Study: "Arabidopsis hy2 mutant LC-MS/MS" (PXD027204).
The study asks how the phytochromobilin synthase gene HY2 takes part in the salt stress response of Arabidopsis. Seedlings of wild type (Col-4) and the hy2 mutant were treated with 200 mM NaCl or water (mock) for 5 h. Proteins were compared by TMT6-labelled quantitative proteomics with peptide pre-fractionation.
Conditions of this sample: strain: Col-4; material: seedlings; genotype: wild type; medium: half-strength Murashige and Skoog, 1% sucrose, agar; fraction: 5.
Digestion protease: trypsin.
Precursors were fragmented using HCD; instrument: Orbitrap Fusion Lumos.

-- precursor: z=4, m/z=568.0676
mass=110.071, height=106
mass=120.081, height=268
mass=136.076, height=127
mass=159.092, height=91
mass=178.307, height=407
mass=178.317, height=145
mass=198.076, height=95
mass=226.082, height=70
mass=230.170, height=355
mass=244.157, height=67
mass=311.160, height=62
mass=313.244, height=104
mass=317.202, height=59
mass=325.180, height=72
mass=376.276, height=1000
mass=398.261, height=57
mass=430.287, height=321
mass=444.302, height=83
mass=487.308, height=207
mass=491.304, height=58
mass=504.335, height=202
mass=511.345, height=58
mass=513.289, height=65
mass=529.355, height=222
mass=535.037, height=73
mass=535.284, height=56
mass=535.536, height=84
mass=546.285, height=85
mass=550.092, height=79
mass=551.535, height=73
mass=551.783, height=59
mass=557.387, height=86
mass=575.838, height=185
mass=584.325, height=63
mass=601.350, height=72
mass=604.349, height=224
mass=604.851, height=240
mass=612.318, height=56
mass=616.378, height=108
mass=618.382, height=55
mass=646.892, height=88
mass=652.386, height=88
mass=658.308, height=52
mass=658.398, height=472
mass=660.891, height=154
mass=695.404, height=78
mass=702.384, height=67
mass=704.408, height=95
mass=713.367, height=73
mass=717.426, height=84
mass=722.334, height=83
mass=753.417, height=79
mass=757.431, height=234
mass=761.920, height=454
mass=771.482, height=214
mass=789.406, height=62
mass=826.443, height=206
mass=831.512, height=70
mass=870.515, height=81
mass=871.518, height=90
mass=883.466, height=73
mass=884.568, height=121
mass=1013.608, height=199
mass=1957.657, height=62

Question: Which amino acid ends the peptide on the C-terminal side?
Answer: Lysine, written K.

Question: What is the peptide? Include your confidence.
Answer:
- (+229.16)-SLVEIIEHGLSDENQK(+229.16) [0.99]

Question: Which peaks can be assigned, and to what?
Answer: y1 376.276, b4 658.398, b12^2 761.920, cleaved tag 230.170, b2 430.287, b9^2 isotope 604.851, b9^2 604.349, b3 529.355, b5 771.482, y2-17 487.308, b13^2 826.443, y2 504.335, b7 1013.608, b8^2 575.838, b10^2 660.891, b6 884.568, immonium H 110.071, b11^2 704.408, b11-18^2 695.404, b14^2 883.466, y3-17 601.350, y2-17^2 244.157, y8-17^2 551.783, b1 317.202, b3-18 511.345, y3 618.382

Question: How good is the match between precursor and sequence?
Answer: Taking 568.0665 as the calculated m/z, the error equals +2.0 ppm.

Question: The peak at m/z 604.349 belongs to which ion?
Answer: m/z 604.349 is b9^2: the first 9 residues (SLVEIIEHG), charge 2+.